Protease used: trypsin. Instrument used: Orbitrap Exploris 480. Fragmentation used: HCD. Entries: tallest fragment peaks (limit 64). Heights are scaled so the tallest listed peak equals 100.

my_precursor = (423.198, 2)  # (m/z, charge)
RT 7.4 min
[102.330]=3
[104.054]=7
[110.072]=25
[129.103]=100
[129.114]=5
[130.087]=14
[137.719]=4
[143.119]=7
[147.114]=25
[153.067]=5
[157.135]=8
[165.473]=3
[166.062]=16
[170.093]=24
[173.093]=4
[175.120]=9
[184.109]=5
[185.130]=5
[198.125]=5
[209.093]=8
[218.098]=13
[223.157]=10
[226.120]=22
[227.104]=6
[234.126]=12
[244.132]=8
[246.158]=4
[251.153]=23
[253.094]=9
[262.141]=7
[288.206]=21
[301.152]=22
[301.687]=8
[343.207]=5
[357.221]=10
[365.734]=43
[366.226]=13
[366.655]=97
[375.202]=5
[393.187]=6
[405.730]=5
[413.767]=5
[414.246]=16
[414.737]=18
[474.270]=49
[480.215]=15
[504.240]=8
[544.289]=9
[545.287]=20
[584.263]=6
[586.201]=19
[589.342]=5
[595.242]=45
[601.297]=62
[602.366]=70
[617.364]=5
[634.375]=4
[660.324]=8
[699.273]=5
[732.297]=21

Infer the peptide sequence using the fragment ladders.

The precursor is at m/z 423.198, its charge is 2+, and its neutral mass is 844.381 Da.

y fragments, read from the C-terminus, starting with one water and one proton (19.018):
y1 147.114: +128.096 = K
y2 262.141: +115.027 = D
y3 393.187: +131.046 = M
y4 480.215: +87.028 = S
y5 595.242: +115.027 = D
y6 732.297: +137.055 = H
From the last y ion to the whole peptide (MH+): 113.09 = L/I

In the b series, reading runs from the N-terminus and begins at a proton (1.007):
b2 251.153: +250.146 = possibly H + L/I (order not shown)
b? 584.263: +333.110 = possibly M(+15.99) + W (order not shown)
b? 699.273: +115.010 = D
Gap between the last b ion and the whole peptide (MH+, less water): 128.11 = K

The peptide that matches is IHDSMDK, with a calculated mass of 844.375 Da. The mass differences alone cannot distinguish L from I.

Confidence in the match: 99%
Marked peaks: y1+ +K at 147.114; y2+ +D at 262.141; y3+ +M at 393.187; y4+ +S at 480.215; y5+ +D at 595.242; y6+ +H at 732.297; y6++ at 366.655; b2+ +IH at 251.153; b4++ +DS at 227.104; b5+ +M at 584.263; b6+ +D at 699.273; y1-H2O+ at 129.103; y1-NH3+ at 130.087; y2-H2O+ at 244.132; a2+ at 223.157; M immonium at 104.054; H immonium at 110.072